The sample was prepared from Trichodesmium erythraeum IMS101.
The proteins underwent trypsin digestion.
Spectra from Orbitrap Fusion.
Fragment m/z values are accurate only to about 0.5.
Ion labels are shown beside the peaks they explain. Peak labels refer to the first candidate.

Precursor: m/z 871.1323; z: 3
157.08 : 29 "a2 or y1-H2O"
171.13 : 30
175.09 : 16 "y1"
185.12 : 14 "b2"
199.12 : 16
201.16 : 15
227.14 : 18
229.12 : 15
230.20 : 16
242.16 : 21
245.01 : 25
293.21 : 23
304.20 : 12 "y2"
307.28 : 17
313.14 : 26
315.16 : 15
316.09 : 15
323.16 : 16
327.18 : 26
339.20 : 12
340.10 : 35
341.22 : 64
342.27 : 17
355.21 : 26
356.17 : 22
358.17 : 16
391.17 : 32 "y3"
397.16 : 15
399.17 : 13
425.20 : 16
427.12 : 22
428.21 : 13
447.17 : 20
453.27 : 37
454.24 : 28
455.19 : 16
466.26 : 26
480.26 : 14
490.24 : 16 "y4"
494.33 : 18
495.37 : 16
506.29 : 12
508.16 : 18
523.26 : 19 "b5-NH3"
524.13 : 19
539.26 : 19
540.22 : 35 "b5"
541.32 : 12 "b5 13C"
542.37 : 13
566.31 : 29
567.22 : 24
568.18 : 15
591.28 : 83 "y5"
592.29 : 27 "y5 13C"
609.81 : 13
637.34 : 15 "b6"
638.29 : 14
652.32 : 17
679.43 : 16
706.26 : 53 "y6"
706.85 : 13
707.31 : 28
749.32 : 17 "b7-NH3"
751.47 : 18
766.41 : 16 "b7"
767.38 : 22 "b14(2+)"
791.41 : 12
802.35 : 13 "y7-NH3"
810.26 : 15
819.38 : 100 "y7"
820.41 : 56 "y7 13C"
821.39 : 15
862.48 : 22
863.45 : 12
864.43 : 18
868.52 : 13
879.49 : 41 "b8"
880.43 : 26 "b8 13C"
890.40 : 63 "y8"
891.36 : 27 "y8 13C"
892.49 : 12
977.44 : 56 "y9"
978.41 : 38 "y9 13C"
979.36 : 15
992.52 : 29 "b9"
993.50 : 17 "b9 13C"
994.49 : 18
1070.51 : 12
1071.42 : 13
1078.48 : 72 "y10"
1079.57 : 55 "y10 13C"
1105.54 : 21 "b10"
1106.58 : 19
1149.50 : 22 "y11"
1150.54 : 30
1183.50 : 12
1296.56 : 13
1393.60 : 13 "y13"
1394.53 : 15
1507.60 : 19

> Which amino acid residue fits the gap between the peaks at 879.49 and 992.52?
Gap of 113.03 observed, consistent with residue mass 113.08 for leucine or isoleucine (L/I).

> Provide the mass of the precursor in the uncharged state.
2610.375 Da, calculated as (m/z − 1.00728) × 3.

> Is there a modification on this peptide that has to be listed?
No, none to report.

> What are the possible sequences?
#1 ALLQNPEILILDEATSALDTVSER (0.99)

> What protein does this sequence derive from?
ABC transporter related (Tery_3782, Q10Y45), residues 509 to 532.